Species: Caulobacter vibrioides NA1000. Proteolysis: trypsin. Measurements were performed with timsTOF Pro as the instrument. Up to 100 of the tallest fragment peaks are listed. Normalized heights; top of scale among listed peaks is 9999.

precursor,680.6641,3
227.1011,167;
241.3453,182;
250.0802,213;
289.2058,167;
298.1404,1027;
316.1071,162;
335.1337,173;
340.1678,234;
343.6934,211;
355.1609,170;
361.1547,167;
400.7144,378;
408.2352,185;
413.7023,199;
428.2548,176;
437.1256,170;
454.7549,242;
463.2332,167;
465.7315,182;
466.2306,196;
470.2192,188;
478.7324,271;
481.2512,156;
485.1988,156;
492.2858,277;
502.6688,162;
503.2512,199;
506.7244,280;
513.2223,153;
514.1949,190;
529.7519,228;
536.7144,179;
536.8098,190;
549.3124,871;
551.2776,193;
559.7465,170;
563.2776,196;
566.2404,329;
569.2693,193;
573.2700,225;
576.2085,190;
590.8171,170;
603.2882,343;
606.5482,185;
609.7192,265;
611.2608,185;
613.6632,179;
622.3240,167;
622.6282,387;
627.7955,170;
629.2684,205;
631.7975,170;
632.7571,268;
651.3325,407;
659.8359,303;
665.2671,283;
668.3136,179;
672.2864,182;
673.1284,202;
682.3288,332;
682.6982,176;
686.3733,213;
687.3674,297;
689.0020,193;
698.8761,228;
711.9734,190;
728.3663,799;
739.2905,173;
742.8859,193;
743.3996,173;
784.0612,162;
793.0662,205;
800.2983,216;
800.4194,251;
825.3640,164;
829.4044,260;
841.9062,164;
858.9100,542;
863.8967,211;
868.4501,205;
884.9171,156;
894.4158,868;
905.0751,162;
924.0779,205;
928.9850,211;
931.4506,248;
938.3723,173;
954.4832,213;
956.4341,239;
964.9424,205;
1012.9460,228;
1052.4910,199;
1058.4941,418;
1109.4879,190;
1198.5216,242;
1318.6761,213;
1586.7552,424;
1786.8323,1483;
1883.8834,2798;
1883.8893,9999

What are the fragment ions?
{"492.29": "y4", "549.31": "y5", "686.37": "y6", "343.69": "y6 2+", "743.40": "y7", "800.42": "y8", "400.71": "y8 2+", "1058.49": "y10", "529.75": "y10 2+", "603.29": "y11 2+", "1318.68": "y12", "659.84": "y12 2+", "728.37": "y13 2+", "1586.76": "y14", "1786.83": "y16", "1883.88": "y17", "884.92": "y16-H2O 2+", "298.14": "internal-PAE", "566.24": "internal-PAEMH"}

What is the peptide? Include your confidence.
GVPAEMHIFEEGGHGFGLR
Match probability: 0.99